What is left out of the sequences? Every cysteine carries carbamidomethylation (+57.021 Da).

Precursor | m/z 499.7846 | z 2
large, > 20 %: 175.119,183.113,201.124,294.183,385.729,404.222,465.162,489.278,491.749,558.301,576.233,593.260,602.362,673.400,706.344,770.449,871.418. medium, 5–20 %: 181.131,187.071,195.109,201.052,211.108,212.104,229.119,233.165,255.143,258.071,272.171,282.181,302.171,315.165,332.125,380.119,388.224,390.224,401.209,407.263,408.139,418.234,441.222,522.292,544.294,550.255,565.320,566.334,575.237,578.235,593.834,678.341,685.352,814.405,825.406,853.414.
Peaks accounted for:
mz,ion
175.119,y1 +R
489.278,y4 +TVN
602.362,y5 +L
673.400,y6 +A
770.449,y7 +P
385.729,y7 2+
229.119,b2 +EV
211.108,b2-H2O
201.124,a2
282.181,int(PAL)
315.165,int(TVN)
Matches:
1. EVPALTVNR: firm
Modified residues: none
Formula: C43H75N13O14
Calculated mass: 997.5556 Da
Precursor error: -1.0 ppm

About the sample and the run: Taxon: Mustela nigripes. Conditions of this sample: material: semen (pooled by diet group); method: C18 nanoLC 60 min, Orbitrap Exploris 480, data-dependent acquisition. Protease used: trypsin.